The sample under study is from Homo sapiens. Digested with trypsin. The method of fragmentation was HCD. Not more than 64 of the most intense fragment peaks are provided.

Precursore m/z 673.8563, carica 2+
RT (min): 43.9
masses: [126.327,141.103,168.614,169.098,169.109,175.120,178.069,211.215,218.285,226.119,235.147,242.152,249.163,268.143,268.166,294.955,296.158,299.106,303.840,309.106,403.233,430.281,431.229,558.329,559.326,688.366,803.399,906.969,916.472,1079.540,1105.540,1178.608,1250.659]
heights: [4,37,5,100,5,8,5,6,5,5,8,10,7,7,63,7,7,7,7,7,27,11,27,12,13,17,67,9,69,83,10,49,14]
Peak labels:
| m/z | ion |
|---|---|
| 169.098 | b2+ |
| 1079.540 | y9+ |
| 916.472 | y8+ |
| 803.399 | y7+ |
| 268.166 | b3+ |
| 1178.608 | y10+ |
| 141.103 | a2+ |
| 403.233 | a4+ |
| 431.229 | b4+ |
| 688.366 | y6+ |
| 559.326 | y5+ |
| 430.281 | y4+ |
| 175.120 | y1+ |
Plausible peptides:
- PAVYIDEEALAR	99%
PTMs: none; Molecular formula: C60H95N15O20; Share of listed intensity explained: 79%; Observed mass: 1345.698 Da; Residues whose order the peaks leave open: P1-A2, A9-A11